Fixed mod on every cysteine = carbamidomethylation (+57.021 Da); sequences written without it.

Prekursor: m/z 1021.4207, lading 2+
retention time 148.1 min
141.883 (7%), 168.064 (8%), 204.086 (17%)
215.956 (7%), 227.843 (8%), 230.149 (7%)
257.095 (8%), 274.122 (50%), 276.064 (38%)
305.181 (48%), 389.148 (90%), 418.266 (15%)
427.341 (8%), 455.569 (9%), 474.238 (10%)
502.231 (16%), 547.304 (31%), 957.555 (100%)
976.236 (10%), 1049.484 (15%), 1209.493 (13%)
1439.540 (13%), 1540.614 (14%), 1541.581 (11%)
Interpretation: LCDLTDDCGDNTDEIGTK (very high)
Mods: only the fixed ones
Chemical formula: C79H128N22O37S2
Monoisotopic mass: 2040.8252 Da
Cleavages seen: 9 of 17
Neutral mass: 2040.827 Da
Residues the ladder does not order: L1-C2, G9-D13, G16-K18
Fragment annotation: y3 +GTK 305.181; y4 +I 418.266; y5 +E 547.304; y10 1049.484; y11 +C 1209.493; y13 +DD 1439.540; y14 +T 1540.614; b2 +LC 274.122; b3 +D 389.148; b4 +L 502.231; y2-H2O 230.149; a4 474.238; internal CD 276.064

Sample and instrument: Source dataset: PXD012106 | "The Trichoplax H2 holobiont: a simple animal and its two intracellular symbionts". The specimen is from Trichoplax sp. H2. The sample: material: whole animals. The digest was prepared with trypsin. Mass spectrometer: Q Exactive. Fragmentation method: HCD.